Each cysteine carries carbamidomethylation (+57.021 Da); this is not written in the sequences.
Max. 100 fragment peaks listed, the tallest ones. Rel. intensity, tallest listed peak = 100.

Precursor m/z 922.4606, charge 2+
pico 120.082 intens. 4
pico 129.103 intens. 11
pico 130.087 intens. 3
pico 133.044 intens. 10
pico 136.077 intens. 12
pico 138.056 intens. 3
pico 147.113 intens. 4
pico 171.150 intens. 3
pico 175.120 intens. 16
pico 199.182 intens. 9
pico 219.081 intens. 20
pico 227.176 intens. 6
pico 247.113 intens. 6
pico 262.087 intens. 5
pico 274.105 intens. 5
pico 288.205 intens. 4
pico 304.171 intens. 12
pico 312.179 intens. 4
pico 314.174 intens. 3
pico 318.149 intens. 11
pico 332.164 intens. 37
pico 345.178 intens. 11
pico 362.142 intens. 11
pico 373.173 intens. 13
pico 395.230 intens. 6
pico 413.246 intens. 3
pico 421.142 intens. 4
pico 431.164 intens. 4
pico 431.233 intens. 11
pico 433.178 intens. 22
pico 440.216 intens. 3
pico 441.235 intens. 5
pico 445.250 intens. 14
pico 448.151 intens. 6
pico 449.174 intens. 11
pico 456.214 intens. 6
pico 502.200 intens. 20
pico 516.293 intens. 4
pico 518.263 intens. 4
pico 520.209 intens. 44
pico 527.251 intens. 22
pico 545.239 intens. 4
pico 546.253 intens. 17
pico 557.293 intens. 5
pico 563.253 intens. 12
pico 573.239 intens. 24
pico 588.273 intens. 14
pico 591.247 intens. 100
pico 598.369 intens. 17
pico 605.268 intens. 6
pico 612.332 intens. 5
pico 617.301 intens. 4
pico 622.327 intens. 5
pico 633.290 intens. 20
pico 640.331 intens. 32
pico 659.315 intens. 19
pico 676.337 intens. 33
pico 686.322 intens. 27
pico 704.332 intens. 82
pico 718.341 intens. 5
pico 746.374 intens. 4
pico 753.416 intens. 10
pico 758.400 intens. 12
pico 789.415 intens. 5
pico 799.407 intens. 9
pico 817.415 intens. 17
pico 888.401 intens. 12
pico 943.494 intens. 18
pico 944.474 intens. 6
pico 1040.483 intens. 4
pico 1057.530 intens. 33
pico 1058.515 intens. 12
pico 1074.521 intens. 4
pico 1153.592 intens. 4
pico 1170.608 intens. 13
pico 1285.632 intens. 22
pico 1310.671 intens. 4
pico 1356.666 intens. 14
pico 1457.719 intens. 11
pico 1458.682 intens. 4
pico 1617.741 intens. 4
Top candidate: ILCTADINGQCPNVLR, probability 90%
PTMs: only the fixed ones
Monoisotopic mass: 1842.9080 Da
Precursor mass error: -0.8 ppm
Matched intensity: 18%
Cleavages seen: 11 of 15
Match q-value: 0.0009
Precursor neutral mass: 1842.907 Da
Residues whose order the peaks leave open: G9-Q10, P12-V14
Annotation: 133.044 is imm(C(cam)), 175.120 is y1, 199.182 is a2, 227.176 is b2, 288.205 is y2, 598.369 is y5, 758.400 is y6, 943.494 is y8, 1040.483 is y9-NH3, 1057.530 is y9, 1153.592 is y10-NH3, 1170.608 is y10, 1285.632 is y11, 1356.666 is y12, 1457.719 is y13, 1617.741 is y14

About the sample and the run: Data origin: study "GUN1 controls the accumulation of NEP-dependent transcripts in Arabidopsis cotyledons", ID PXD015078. In terms of species, the sample is from Arabidopsis thaliana. Experimental condition: strain: Col-0; genotype: wild type; material: seedlings (cotyledons); treatment: lincomycin; time: 6 days after sowing; extract: soluble protein fraction. The enzyme used for digestion was trypsin. Measured on Q Exactive.